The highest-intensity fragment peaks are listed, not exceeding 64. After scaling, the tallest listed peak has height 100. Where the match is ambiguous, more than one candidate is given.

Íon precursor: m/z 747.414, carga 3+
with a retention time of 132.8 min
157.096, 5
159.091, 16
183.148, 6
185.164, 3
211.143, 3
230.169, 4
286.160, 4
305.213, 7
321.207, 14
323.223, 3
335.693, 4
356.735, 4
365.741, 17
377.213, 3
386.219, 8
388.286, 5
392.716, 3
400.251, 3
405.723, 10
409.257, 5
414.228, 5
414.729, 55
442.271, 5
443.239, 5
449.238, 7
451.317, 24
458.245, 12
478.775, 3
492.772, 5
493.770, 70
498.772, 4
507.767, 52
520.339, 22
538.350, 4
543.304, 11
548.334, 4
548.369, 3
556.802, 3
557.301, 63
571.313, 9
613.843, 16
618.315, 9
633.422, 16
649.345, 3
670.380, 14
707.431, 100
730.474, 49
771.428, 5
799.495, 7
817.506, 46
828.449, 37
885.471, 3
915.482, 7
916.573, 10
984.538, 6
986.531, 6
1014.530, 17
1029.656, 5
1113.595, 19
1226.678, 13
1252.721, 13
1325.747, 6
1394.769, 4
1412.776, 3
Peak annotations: imm. W at 159.09 | int PL-CO at 183.15 | int PL at 211.14 | b2++ at 286.16 | intact tag at 305.21 | b3++ at 335.69 | y4-H3PO4++ at 365.74 | b4-H2O++ at 377.21 | b4++ at 386.22 | b5-H2O++ at 405.72 | y5-H3PO4++ at 409.26 | b5++ at 414.73 | b1 at 442.27 | y5-H2O++ at 449.24 | y1 at 451.32 | y5++ at 458.25 | b6++ at 507.77 | y2-H3PO4 at 520.34 | b7++ at 557.30 | b2 at 571.31 | b8++ at 613.84 | y2 at 618.32 | y3-H3PO4 at 633.42 | b3 at 670.38 | y4-H3PO4 at 730.47 | b4 at 771.43 | y5-H3PO4 at 817.51 | b5 at 828.45 | y5 at 915.48 | y6-H3PO4 at 916.57 | a6 at 986.53 | b6 at 1014.53 | y7-H3PO4 at 1029.66 | b7 at 1113.60 | b8 at 1226.68 | b9 at 1325.75 | b10-H2O at 1394.77 | b10 at 1412.78
Top candidate: [TMTpro]-HEVTGWVLVSPLS[Phospho]K[TMTpro] - high
Elemental formula: C88[13C]14H165N20[15N]4O29P | Explained intensity: 68% | Bond coverage: 12 of 13 | Neutral mass: 2239.220 Da | Residues the ladder does not order: P11-L12

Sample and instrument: Phosphoproteomics runs (pSer/pThr/pTyr) of TMT-labelled multiplexed samples, acquired in several TMT batches, each fractionated before LC-MS. Sample details: fraction: 1. Cleaved with trypsin. These are HCD spectra.